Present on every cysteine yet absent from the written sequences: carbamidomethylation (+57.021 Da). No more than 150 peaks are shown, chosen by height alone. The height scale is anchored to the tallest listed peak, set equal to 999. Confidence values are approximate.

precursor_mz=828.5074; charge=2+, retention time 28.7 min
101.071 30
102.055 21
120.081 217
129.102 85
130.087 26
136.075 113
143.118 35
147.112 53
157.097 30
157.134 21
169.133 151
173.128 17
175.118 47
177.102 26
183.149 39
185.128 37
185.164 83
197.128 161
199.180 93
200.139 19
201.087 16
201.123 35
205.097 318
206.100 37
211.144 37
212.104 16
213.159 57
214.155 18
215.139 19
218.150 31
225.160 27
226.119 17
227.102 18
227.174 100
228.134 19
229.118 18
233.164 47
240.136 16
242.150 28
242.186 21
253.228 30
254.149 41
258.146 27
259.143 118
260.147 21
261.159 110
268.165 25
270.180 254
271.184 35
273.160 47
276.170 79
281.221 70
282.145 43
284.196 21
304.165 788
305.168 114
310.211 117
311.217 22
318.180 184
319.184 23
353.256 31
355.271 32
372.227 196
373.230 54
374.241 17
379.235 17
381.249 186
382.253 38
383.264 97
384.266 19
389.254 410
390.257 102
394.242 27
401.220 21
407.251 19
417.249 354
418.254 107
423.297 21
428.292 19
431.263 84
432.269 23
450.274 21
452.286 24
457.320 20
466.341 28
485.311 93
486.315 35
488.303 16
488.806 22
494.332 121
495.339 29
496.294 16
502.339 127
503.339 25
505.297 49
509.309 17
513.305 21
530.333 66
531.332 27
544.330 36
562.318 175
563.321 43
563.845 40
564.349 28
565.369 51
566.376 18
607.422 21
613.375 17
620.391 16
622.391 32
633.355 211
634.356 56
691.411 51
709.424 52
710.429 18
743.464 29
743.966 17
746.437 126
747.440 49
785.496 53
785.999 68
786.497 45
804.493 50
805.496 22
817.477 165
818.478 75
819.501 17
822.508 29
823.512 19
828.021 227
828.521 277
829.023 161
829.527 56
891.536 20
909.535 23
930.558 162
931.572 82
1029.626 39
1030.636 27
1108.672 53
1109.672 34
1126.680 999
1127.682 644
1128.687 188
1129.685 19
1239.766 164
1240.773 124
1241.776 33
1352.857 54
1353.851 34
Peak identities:
- y1 +K, 147.112
- y2 +A, 218.150
- y5 +SLS, 505.297
- y6 +G, 562.318
- y7 +A, 633.355
- y8 +I, 746.437
- y9 +A, 817.477
- y10 +L, 930.558
- y11 +V, 1029.626
- y12 +P, 1126.680
- y12^2, 563.845
- y13 +L, 1239.766
- y13^2, 620.391
- y14 +I, 1352.857
- b2 +FG, 205.097
- b3 +V, 304.165
- b4 +I, 417.249
- b5 +L, 530.333
- y1-H2O, 129.102
- y1-NH3, 130.087
- y2-H2O, 200.139
- y2-NH3, 201.123
- y12-H2O, 1108.672
- a2, 177.102
- a3, 276.170
- a4, 389.254
- a5, 502.339
- p-H2O^2, 819.501
- internal-GV, 157.097
- internal-LA-CO, 157.134
- internal-PV-CO, 169.133
- internal-LP-CO, 183.149
- internal-LA, 185.128
- internal-VI-CO, 185.164
- internal-PV, 197.128
- internal-IL-CO, 199.180
- internal-LP, 211.144
- internal-VI, 213.159
- internal-IL, 227.174
- internal-GSL-H2O, 240.136
- internal-IAG, 242.150
- internal-GSL, 258.146
- internal-GVI, 270.180
- internal-VLA, 284.196
- internal-LPV, 310.211
- internal-PVLA, 381.249
- internal-GVIL, 383.264
- internal-VILP, 423.297
- internal-PVLAI, 494.332
- internal-PVLAIA, 565.369
- imm(F), 120.081
- b2 iso1, 206.100
- internal-GVI iso1, 271.184
- b3 iso1, 305.168
- internal-LPV iso1, 311.217
- internal-PVLA iso1, 382.253
- internal-GVIL iso1, 384.266
- a4 iso1, 390.257
- b4 iso1, 418.254
- internal-PVLAI iso1, 495.339
- a5 iso1, 503.339
- b5 iso1, 531.332
- y6 iso1, 563.321
- y12^2 iso1, 564.349
- internal-PVLAIA iso1, 566.376
- y7 iso1, 634.356
- y8 iso1, 747.440
- y9 iso1, 818.478
- y11 iso1, 1030.636
- y12-H2O iso1, 1109.672
- y12 iso1, 1127.682
- y12 iso2, 1128.687
- y12 iso3, 1129.685
- y13 iso1, 1240.773
- y13 iso2, 1241.776
- y14 iso1, 1353.851
Best hit: FGVILPVLAIAGSLSAK - 0.99
Modified residues: none
Mass error: -1.2 ppm
Backbone bonds with an ion: 13 of 16
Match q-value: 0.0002
Stretches of unproven order: F1-G2, S13-S15

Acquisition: Cleavage enzyme: trypsin. Acquisition details: instrument Q Exactive HF, fragmentation HCD.